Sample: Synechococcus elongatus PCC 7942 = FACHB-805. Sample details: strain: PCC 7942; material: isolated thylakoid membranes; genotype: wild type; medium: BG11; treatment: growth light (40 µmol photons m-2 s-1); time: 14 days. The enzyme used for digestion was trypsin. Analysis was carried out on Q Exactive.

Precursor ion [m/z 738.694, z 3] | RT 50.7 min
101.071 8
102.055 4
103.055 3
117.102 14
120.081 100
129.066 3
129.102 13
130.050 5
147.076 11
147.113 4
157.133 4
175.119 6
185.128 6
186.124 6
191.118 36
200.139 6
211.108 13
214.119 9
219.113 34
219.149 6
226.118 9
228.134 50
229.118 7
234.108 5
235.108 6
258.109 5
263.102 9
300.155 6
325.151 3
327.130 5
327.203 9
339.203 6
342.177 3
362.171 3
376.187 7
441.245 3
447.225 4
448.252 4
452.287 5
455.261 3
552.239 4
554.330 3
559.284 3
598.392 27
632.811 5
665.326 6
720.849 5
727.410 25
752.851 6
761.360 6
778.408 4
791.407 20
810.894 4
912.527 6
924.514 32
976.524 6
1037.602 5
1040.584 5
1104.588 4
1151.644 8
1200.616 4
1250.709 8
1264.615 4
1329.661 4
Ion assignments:
175.119 y1 +R
448.252 y4 +TAT
791.407 y7 +PVM(ox)
976.524 y9 +GK
1104.588 y11 +GA
1264.615 y12 +C(cam)
632.811 y12++
761.360 y14++ +QE
810.894 y15++ +V
219.113 b2 +FA
447.225 b4 +LD
727.410 y7-CH4SO
912.527 y9-CH4SO
1040.584 y11-CH4SO
1200.616 y12-CH4SO
1329.661 y13-CH4SO
752.851 y14-NH3++
191.118 a2
300.155 internal ALD
362.171 internal DFV
376.187 internal LDF
101.071 imm(Q)
102.055 imm(E)
120.081 imm(F)
Best candidate: FALDFVQEC(cam)GAGKPVM(ox)TATR (0.99)
Elemental formula: C96H152N26O30S2
Observed mass: 2213.060 Da
Stretches of unproven order: F1-A2, L3-D4, Q7-E8, G10-A11, G12-K13, P14-M16, T17-T19